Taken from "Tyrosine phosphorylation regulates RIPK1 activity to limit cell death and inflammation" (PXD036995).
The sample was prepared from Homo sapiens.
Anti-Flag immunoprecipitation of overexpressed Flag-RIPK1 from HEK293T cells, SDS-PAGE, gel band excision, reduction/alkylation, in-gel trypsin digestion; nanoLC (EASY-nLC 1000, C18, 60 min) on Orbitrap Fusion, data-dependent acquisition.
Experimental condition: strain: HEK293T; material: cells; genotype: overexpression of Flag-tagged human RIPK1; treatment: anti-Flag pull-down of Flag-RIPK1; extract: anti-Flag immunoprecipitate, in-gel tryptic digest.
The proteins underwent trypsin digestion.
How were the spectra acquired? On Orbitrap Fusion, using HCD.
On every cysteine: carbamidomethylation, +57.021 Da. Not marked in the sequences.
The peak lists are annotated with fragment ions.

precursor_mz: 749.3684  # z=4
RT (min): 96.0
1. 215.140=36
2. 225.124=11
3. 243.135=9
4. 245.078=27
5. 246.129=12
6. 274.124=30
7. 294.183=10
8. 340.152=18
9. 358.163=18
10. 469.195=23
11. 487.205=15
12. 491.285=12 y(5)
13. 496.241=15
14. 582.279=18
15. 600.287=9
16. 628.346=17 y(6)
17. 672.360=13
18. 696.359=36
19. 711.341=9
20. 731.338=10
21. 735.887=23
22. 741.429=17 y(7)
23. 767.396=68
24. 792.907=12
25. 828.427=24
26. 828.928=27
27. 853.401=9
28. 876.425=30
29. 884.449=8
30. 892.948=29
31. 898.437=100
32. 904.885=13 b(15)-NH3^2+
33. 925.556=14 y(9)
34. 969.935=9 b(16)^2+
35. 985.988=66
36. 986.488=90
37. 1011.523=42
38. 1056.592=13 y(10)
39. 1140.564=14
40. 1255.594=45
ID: CNEVKDDDLFHSYTTIMALIHLGSSK
Estimated confidence: 60%